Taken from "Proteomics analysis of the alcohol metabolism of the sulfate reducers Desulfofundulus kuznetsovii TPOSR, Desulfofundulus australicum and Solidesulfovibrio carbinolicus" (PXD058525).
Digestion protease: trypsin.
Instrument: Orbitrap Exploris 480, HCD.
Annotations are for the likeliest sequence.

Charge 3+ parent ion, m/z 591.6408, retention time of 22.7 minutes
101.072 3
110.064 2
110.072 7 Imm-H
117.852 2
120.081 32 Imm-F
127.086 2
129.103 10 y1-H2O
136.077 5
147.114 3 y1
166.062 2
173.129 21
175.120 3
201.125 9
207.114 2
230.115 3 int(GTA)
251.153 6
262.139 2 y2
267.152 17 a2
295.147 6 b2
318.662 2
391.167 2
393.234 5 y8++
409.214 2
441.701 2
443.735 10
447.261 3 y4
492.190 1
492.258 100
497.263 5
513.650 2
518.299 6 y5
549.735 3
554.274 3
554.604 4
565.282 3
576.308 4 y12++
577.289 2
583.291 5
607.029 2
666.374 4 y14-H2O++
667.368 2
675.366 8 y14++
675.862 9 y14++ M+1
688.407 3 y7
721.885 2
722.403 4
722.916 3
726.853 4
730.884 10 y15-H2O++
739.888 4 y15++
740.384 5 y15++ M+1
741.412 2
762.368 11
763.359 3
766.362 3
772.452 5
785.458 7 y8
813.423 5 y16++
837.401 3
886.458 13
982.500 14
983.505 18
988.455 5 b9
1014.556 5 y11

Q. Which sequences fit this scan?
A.
1. FFEPTHGTAPGIAGKDK - 0.99

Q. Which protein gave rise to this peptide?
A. isocitrate dehydrogenase (NADP(+)) (C3Y92_12950, A0A4P6HM41, Solidesulfovibrio carbinolicus), residues 301 to 317.